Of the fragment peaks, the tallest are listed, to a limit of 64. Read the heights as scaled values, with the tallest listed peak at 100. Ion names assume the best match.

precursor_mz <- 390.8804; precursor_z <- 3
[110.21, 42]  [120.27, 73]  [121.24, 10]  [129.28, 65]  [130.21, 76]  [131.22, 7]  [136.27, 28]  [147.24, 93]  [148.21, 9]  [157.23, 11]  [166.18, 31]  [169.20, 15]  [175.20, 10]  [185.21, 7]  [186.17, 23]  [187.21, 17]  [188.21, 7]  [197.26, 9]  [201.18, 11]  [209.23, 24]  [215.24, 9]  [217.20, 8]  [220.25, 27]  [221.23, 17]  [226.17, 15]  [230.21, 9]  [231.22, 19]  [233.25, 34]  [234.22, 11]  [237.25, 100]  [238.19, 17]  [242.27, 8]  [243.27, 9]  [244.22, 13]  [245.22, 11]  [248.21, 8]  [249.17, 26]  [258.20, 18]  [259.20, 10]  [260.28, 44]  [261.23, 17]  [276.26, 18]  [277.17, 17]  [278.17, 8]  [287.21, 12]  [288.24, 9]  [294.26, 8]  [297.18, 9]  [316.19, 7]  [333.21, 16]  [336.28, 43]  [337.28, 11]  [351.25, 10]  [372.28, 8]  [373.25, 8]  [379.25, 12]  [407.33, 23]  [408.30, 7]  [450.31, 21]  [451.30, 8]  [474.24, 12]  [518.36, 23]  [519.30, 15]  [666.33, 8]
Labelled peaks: [(110.21, "immonium H"), (120.27, "immonium F"), (147.24, "y1+"), (209.23, "a2+"), (237.25, "b2+"), (242.27, "y2-H2O+"), (243.27, "y2-NH3+"), (260.28, "y2+"), (336.28, "b3+"), (407.33, "y3+"), (408.30, "y3+ isotope"), (450.31, "b4+"), (451.30, "b4+ isotope"), (518.36, "y4-NH3+")]
Rank 1: VHVNEGQFLK (prob. 0.99)
Theoretical neutral mass: 1169.6193 Da
Mass error: +0.1 ppm
Intensity explained: 39%
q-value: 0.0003
Protein: Hexamerin 110 (Hex110, A0A7M6UMR7)
Organism: Apis mellifera
Order not shown by the fragments: V1-H2, E5-Q7

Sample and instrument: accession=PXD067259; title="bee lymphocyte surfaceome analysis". Sample species: Apis mellifera. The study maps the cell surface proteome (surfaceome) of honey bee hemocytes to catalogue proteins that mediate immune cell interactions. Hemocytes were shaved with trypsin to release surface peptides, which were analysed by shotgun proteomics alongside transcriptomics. Experimental condition: material: hemocytes; extract: cell-surface tryptic shaving peptides. The peptides result from digestion with trypsin. Fragmentation: HCD; instrument: Orbitrap Exploris 240. Low-resolution MS/MS; allow 0.5 m/z on fragment masses.